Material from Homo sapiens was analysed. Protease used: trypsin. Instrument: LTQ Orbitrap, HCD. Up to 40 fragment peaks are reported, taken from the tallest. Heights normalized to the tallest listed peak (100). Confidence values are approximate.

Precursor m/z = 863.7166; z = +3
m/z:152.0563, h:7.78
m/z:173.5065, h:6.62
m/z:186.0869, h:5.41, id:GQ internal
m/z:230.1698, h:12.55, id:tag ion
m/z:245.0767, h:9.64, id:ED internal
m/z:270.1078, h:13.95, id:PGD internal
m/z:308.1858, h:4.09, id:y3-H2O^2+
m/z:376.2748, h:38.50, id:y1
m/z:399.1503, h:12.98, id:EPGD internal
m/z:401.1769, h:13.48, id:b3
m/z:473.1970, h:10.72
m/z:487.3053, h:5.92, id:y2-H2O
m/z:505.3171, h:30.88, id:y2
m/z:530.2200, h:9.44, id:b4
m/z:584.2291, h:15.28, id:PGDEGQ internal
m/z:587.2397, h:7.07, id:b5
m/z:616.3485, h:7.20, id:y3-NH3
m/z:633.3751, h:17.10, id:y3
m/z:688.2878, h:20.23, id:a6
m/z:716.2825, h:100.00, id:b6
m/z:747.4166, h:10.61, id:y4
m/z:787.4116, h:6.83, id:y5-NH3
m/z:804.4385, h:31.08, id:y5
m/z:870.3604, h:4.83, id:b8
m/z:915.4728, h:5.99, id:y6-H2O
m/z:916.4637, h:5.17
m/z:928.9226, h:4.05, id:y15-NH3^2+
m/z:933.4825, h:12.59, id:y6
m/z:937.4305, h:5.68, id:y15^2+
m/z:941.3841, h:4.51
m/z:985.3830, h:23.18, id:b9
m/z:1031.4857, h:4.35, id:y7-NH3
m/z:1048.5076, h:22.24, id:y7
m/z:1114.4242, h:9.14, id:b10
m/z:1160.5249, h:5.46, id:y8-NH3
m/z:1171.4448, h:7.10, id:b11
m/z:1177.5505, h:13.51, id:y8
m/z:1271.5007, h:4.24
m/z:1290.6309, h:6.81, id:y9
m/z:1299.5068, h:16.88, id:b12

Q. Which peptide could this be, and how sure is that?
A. REDEGEPGDEGQLEDEGNQEK(tmt) (prob. 0.99)

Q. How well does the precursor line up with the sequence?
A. Referenced to the computed m/z of 863.7177, the error is -1.3 ppm.

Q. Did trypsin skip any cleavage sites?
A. Number missed: 1, directly after R1.

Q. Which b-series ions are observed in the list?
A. b3, b4, b5, b6, b8, b9, b10, b11 and b12.